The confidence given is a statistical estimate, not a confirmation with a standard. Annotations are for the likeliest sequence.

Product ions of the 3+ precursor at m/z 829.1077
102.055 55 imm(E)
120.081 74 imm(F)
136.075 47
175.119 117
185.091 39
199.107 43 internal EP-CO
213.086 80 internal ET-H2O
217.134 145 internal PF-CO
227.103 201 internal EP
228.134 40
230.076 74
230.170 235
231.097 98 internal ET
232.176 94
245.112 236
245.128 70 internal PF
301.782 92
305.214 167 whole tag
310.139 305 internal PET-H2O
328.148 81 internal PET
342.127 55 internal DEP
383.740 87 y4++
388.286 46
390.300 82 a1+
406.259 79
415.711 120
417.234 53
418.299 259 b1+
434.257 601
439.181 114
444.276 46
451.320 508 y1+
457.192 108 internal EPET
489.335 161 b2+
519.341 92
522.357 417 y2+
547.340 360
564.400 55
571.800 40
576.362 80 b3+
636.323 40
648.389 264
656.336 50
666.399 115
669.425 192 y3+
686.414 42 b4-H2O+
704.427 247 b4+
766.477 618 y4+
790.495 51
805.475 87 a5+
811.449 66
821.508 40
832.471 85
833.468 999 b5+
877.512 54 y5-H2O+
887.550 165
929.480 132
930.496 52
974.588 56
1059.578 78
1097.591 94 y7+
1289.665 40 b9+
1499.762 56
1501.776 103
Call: [TMTpro]-IASQEPETEVSDEPFAK[TMTpro]
Estimated confidence: very high
Elemental formula: C97[13C]14H175N21[15N]4O38
Precursor mass error: +5.3 ppm
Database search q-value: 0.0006
Measured neutral mass: 2484.301 Da
Stretches of unproven order: P6-E9, S11-E13

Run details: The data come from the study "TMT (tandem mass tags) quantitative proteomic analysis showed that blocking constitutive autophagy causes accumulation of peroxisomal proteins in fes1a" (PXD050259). In terms of species, the sample is from Arabidopsis thaliana. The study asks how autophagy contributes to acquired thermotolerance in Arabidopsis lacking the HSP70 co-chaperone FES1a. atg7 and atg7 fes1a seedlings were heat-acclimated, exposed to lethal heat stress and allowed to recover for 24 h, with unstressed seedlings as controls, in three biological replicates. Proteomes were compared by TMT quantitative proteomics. Conditions of this sample: material: seedlings; medium: MS solid medium. Proteolytic enzyme: trypsin. These are HCD spectra acquired on Q Exactive HF.